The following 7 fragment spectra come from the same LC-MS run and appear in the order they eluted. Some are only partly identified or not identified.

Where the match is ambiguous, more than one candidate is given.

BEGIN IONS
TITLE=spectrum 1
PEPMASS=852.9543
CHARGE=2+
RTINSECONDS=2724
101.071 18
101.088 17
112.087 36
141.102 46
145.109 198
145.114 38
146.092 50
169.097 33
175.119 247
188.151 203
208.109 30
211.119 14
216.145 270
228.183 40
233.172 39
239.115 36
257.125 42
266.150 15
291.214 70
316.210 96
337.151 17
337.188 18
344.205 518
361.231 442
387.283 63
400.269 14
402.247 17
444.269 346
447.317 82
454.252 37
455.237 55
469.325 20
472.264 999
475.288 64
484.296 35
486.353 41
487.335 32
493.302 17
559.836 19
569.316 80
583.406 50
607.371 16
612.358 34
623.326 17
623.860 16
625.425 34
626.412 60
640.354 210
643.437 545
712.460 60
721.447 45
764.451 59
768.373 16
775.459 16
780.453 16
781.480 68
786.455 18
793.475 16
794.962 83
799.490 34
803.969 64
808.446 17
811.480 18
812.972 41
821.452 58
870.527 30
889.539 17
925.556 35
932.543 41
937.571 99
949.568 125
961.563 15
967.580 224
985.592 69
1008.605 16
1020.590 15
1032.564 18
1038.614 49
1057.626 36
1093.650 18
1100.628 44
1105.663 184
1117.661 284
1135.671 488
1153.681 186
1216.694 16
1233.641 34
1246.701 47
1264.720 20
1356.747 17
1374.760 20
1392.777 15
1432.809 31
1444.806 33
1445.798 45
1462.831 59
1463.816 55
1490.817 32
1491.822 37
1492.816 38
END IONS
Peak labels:
b3+ 472.26
y4+ 643.44
b2+ 344.21
y10-H3PO4+ 1135.67
a3+ 444.27
b1+ 216.15
y1+ 175.12
y8-H3PO4+ 967.58
b5+ 640.35
a1+ 188.15
tag ion 145.11
a2+ 316.21
y2+ 447.32
b4+ 569.32
precursor-H3PO4++ 803.97
y5-H3PO4+ 712.46
y4-NH3+ 626.41
b3-NH3+ 455.24
y9-H3PO4+ 1038.61
int PA-CO 141.10
int QQ 257.13
b3-H2O+ 454.25
imm(R-NH3) 112.09
y8-H3PO4++ 484.30
y4-H2O+ 625.43
y6-H3PO4+ 799.49
y10+ 1233.64
a5+ 612.36
int PA 169.10
b12-H3PO4+ 1432.81
y7-H3PO4+ 870.53
int PVK(+144.10) 469.33
imm(Q) 101.07
int PAPA 337.19
b5-NH3+ 623.33
b7+ 808.45
a7+ 780.45
int PAP 266.15
Suggested sequence: (+144.10)-AQQPAPASS(+79.97)PVK(+144.10)R, 98%
Modified residues: an iTRAQ 4-plex tag on the N-terminus, phosphorylation on S9 and an iTRAQ 4-plex tag on K12
Precursor error: -1.4 ppm
Share of listed intensity explained: 62%

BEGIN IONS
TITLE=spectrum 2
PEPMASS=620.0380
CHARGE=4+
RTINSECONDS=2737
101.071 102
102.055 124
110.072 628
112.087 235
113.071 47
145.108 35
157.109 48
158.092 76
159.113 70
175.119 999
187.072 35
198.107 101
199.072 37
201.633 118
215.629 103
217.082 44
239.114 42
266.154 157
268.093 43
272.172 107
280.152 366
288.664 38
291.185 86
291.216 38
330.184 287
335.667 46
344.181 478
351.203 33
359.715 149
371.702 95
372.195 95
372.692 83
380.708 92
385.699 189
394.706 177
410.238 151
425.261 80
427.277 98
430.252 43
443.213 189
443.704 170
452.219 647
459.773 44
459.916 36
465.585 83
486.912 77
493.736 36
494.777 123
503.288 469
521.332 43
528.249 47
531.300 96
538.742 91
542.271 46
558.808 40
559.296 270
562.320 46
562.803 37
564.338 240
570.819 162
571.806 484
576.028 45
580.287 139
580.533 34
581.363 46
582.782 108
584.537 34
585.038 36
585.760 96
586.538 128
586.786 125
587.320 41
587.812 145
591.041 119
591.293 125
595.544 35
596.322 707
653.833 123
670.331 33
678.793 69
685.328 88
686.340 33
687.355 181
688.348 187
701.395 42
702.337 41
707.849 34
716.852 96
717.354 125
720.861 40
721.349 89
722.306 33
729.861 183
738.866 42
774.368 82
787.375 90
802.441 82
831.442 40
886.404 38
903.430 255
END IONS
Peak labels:
y1+ 175.12
y10++ 596.32
b6++ 452.22
imm(H) 110.07
b4++ 344.18
y8++ 503.29
b3++ 280.15
b3+ 559.30
b6+ 903.43
y4-NH3+ 564.34
imm(R-NH3) 112.09
b5-H2O++ 385.70
b6-H2O++ 443.21
y12-H3PO4++ 688.35
b4+ 687.36
b5++ 394.71
b6-NH3++ 443.70
y6++ 410.24
y5++ 359.72
y10-NH3++ 587.81
imm(E) 102.06
y8-NH3++ 494.78
y11++ 653.83
b2++ 215.63
imm(Q) 101.07
y3-NH3+ 427.28
a3+ 531.30
y4++ 291.19
y6-NH3+ 802.44
y1-NH3+ 158.09
y1-H2O+ 157.11
b3-NH3+ 542.27
b4-NH3++ 335.67
y4+ 581.36
y7++ 459.77
int TD 217.08
b2+ 430.25
int TH 239.11
y13-H3PO4++ 738.87
y5-NH3+ 701.40
y10-H2O++ 587.32
y9-H2O++ 558.81
b6-NH3+ 886.40
int TD-H2O 199.07
b7-H2O++ 493.74
precursor-H3PO4++++ 595.54
int GE 187.07
tag ion 145.11
b4-NH3+ 670.33
y5-NH3++ 351.20
Suggested sequence: (+144.10)-REEQTDTS(+79.97)DGESVTHHIRR, 70%; alternatively (+144.10)-REEQTDT(+79.97)SDGESVTHHIRR, 25%

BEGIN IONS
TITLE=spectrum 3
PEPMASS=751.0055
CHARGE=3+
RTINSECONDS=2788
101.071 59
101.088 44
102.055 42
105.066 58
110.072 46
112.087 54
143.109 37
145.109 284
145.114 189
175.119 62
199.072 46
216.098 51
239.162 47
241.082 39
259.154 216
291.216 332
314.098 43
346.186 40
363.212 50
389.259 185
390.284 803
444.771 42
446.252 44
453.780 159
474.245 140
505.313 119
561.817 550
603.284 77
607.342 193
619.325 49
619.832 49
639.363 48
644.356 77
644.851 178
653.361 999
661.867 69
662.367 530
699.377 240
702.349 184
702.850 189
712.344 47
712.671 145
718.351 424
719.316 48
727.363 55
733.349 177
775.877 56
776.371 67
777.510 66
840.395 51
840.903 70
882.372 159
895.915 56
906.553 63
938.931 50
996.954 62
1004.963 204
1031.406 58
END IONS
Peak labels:
y2+ 390.28
y7++ 561.82
precursor-H3PO4+++ 718.35
y1+ 291.22
tag ion 145.11
b1+ 259.15
y4++ 389.26
y5++ 453.78
b13-H3PO4++ 882.37
b3+ 474.25
y3+ 505.31
b4+ 603.28
y12-H3PO4++ 13C 840.90
y4+ 777.51
y5+ 906.55
imm(Q) 101.07
b8-H3PO4+ 1031.41
y11-H3PO4++ 775.88
y12-H3PO4++ 840.40
int SQ 216.10
y8++ 13C 619.83
y8++ 619.33
a3+ 446.25
imm(E) 102.06
y5-H2O++ 444.77
b2+ 346.19
Suggested sequence: (+144.10)-NSQEDS(+79.97)EDSEEK(+144.10)DVK(+144.10), 98%
Modified residues: an iTRAQ 4-plex tag on the N-terminus, phosphorylation on S6, an iTRAQ 4-plex tag on K12 and an iTRAQ 4-plex tag on K15
Precursor error: +2.0 ppm
Share of listed intensity explained: 49%
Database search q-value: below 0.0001

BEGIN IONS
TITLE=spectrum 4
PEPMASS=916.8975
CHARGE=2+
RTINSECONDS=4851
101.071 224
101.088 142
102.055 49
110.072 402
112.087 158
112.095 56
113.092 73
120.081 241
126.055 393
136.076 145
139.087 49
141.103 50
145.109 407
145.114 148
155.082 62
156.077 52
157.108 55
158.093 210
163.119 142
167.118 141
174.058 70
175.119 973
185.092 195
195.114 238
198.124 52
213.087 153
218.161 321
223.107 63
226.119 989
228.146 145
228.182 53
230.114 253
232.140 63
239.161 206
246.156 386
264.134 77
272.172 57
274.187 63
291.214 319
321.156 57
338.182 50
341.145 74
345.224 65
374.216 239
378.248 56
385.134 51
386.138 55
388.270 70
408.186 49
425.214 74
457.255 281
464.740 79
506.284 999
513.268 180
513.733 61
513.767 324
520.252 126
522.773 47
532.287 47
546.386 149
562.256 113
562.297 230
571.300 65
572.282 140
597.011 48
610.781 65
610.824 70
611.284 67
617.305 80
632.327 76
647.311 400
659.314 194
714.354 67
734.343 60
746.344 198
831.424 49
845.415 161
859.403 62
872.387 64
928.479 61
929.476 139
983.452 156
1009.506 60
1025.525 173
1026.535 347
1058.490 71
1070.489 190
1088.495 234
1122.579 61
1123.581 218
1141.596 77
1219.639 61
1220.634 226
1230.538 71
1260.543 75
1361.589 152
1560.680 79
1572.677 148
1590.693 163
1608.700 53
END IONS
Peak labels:
y1+ 175.12
tag ion 145.11
b5+ 647.31
b1+ 246.16
a1+ 218.16
b3-H2O+ 457.26
imm(F) 120.08
b2+ 374.22
y10-H3PO4+ 1088.50
imm(Q) 101.07
y1-NH3+ 158.09
y6+ 746.34
y5+ 659.31
y7+ 845.42
imm(R-NH3) 112.09
y13-H3PO4+ 1361.59
imm(Y) 136.08
y4+ 572.28
b14-H3PO4+ 1560.68
y12-H3PO4+ 1260.54
y3+ 425.21
b6+ 734.34
y2-NH3+ 321.16
y1-H2O+ 157.11
y2+ 338.18
y3-NH3+ 408.19
b4+ 532.29
Suggested sequence: (+144.10)-TQTGDSSS(+79.97)VSSFSYR, 50%; alternatively (+144.10)-TQTGDSS(+79.97)SVSSFSYR, 45%

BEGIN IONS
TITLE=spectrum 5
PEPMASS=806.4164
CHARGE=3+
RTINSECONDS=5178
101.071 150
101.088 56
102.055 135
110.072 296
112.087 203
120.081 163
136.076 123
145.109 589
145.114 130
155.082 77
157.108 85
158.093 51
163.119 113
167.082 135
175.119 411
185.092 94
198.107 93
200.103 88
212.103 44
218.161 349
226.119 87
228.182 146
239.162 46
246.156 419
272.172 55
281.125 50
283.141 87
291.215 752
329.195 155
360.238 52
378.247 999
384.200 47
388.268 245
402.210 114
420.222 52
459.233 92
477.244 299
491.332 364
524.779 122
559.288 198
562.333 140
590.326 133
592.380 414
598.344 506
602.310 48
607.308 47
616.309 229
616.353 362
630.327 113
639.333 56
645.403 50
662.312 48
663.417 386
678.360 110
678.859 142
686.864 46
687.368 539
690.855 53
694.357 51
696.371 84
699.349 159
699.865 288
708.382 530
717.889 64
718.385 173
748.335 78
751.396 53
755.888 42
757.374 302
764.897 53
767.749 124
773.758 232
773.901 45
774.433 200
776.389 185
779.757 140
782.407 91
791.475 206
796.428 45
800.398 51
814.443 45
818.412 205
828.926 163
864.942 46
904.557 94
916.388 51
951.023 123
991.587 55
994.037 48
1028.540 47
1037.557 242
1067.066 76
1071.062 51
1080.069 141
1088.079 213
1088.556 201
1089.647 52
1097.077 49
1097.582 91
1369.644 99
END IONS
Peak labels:
y2+ 378.25
y1+ 291.22
tag ion 145.11
b1+ 246.16
y4+ 592.38
y5+ 663.42
y3+ 491.33
a1+ 218.16
b4+ 477.24
y19-H3PO4++ 1037.56
precursor-H3PO4+++ 773.76
b11-H3PO4++ 616.31
y6+ 791.48
imm(R-NH3) 112.09
b10-H3PO4++ 559.29
b6+ 718.39
b15-H3PO4++ 828.93
imm(Q) 101.07
a5+ 562.33
int PS-H2O 167.08
b5+ 590.33
b9++ 524.78
b3-H2O+ 402.21
int PS 185.09
y7+ 904.56
b4-H2O+ 459.23
int QA 200.10
b13-H2O++ 748.34
y8+ 991.59
b14-H3PO4++ 764.90
y2-H2O+ 360.24
b3+ 420.22
y5-H2O+ 645.40
y18-H3PO4++ 994.04
int NP 212.10
Suggested sequence: (+144.10)-TSSGLQSSRS(+79.97)NPSIQATLSK(+144.10), 85%; alternatively (+144.10)-TSSGLQS(+79.97)SRSNPSIQATLSK(+144.10), 10%; alternatively (+144.10)-TSSGLQSS(+79.97)RSNPSIQATLSK(+144.10), 5%
Modified residues: an iTRAQ 4-plex tag on the N-terminus, phosphorylation on S10 and an iTRAQ 4-plex tag on K20
Precursor error: +2.9 ppm
Share of listed intensity explained: 47%
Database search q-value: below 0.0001

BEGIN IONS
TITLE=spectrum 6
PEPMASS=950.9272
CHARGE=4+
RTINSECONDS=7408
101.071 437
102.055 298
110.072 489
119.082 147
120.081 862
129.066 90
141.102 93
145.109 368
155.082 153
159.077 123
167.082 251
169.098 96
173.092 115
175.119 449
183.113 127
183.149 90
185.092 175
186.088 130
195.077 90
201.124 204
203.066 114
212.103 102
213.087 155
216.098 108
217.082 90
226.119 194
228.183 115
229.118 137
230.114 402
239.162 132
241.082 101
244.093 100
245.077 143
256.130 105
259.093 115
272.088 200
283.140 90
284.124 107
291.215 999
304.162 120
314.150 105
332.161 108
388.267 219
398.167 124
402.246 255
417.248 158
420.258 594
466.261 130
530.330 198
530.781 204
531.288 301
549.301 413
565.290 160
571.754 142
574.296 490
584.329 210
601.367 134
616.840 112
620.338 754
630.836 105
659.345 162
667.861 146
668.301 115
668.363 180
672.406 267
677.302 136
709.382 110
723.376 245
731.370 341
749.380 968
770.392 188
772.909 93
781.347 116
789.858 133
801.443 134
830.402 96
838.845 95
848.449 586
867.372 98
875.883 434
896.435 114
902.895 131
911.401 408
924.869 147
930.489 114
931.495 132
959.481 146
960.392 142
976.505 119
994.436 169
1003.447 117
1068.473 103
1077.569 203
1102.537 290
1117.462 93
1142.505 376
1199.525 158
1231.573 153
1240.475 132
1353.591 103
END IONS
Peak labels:
y1+ 291.22
y5+ 749.38
imm(F) 120.08
y4+ 620.34
y2+ 420.26
y6+ 848.45
imm(Q) 101.07
b17-H3PO4++ 875.88
y3+ 549.30
b18-H3PO4++ 911.40
int TQ 230.11
b10-H3PO4+ 1142.51
tag ion 145.11
y5-H2O+ 731.37
y3-H2O+ 531.29
imm(E) 102.06
y2-H2O+ 402.25
int PS-H2O 167.08
b4+ 584.33
int LS 201.12
int PQ 226.12
b6+ 770.39
int PS 185.09
b11-H3PO4+ 1199.53
int GP 155.08
b17++ 924.87
y7-NH3+ 959.48
b10-H3PO4++ 571.75
b18++ 960.39
int VE 229.12
b13-H3PO4++ 677.30
b15-H3PO4++ 789.86
b10+ 1240.48
int QG 186.09
int LS-H2O 183.11
int PQGD 398.17
int SA 159.08
y7+ 976.51
b20-H3PO4++ 1003.45
int AT 173.09
int EE 259.09
int SD 203.07
b8-H3PO4+ 896.44
int PSF 332.16
int GPE 284.12
int PSF-H2O 314.15
int APS 256.13
b13-H3PO4+ 1353.59
int GPG 212.10
int EE-H2O 241.08
int GEG 244.09
int AP 169.10
b15++ 838.85
int AP-CO 141.10
b21-NH3++ 1117.46
int GPQ 283.14
Suggested sequence: (+144.10)-RGPEGEGS(+79.97)MDGPGPQGDAPSFLSDSATQVEAEEK(+144.10), 99%
Modified residues: an iTRAQ 4-plex tag on the N-terminus, phosphorylation on S8 and an iTRAQ 4-plex tag on K34
Precursor error: +0.9 ppm
Share of listed intensity explained: 65%
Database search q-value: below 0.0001

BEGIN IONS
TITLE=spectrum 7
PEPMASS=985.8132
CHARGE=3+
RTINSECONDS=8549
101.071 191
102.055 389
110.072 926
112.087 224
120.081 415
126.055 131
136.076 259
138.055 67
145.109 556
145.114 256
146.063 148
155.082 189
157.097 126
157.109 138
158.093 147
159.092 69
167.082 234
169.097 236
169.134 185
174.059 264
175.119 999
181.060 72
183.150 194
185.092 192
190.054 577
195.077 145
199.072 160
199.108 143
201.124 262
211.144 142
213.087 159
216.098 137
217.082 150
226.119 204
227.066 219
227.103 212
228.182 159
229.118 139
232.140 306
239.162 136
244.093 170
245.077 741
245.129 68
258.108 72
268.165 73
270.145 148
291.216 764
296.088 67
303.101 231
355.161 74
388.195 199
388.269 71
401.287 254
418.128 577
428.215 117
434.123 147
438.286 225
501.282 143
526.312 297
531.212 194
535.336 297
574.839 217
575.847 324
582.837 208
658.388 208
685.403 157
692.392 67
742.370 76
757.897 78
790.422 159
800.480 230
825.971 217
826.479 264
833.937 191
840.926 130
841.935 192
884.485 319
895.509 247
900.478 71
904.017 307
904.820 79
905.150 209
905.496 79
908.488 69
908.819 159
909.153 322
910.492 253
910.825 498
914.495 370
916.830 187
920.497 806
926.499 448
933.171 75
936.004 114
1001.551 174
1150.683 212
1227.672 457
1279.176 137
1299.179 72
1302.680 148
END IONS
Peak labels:
y1+ 175.12
tag ion 145.11
y10+ 1227.67
imm(F) 120.08
imm(E) 102.06
y7+ 884.49
y15++ 904.02
b1+ 232.14
y14++ 13C 826.48
y3+ 401.29
y15-NH3++ 895.51
imm(R-NH3) 112.09
y14++ 825.97
y5+ 658.39
b3-H3PO4+ 388.20
imm(Q) 101.07
y17-NH3++ 1001.55
y1-NH3+ 158.09
b4-H3PO4+ 501.28
y1-H2O+ 157.11
y11++ 692.39
Suggested sequence: (+144.10)-SSS(+79.97)LGNS(+79.97)PDRGPLRPFVPEQELLR, 45%; alternatively (+144.10)-SS(+79.97)SLGNS(+79.97)PDRGPLRPFVPEQELLR, 35%; alternatively (+144.10)-S(+79.97)SSLGNS(+79.97)PDRGPLRPFVPEQELLR, 10%

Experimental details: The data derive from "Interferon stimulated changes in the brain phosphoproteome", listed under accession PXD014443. Material from Mus musculus was analysed. The sample: material: primary astrocytes; extract: singly phosphorylated peptides; fraction: 2. Proteins were digested with trypsin. Acquisition was done on Q Exactive.